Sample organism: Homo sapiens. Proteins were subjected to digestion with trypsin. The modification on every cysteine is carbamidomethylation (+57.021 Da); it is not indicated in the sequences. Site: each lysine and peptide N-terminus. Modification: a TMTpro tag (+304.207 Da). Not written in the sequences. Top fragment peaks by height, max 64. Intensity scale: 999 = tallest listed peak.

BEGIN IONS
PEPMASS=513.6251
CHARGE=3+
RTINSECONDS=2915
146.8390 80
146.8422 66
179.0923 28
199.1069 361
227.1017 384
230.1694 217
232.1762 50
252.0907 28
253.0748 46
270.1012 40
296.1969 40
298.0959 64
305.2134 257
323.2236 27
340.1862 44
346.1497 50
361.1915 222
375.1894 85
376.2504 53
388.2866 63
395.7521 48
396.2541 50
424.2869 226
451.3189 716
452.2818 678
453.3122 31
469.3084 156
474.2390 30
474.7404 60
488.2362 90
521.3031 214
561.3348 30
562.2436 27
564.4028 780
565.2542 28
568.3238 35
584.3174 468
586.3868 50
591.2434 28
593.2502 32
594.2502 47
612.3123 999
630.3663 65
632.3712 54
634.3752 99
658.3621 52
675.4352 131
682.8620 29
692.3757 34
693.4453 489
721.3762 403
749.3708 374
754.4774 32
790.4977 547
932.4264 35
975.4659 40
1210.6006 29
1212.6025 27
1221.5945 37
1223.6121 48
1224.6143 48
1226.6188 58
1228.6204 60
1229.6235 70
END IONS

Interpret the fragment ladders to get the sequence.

The precursor has m/z 513.6251 and charge 3+, which gives a neutral mass of 1537.853 Da.

y-ion ladder, read starting at the C-terminus, from H2O plus a proton (19.018):
y1 451.3189: +432.3011 = K(+304.21)
y2 564.4028: +113.0839 = L/I
y3 693.4453: +129.0425 = E
y4 790.4977: +97.0524 = P
Spacing between the final y ion and MH+: 748.36 = a stretch that the mass alone does not identify

For the b series, read from the N-terminus and start from a proton (1.007):
b1 452.2818: +451.2745 = F with the terminal +304.21
b2 612.3123: +160.0305 = C(+57.02)
b3 749.3708: +137.0585 = H
b5 975.4659: +226.0951 = perhaps E + P (order unknown)
Remainder from the last b ion to MH+ minus water: 545.38 = perhaps K(+304.21) + L/I (order unknown)

Matched to FCHPELK, 1537.857 Da calc. These steps cannot tell L from I.

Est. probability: 99%
Peak annotations: 451.3189 [y1] | 564.4028 [y2] | 693.4453 [y3] | 790.4977 [y4] | 395.7521 [y4++] | 452.2818 [b1] | 612.3123 [b2] | 749.3708 [b3] | 375.1894 [b3++] | 975.4659 [b5] | 488.2362 [b5++] | 675.4352 [y3-H2O] | 424.2869 [a1] | 584.3174 [a2] | 721.3762 [a3] | 199.1069 [int. PE-CO] | 227.1017 [int. PE] | 270.1012 [int. CH-CO] | 298.0959 [int. CH] | 340.1862 [int. PEL] | 305.2134 [tag ion]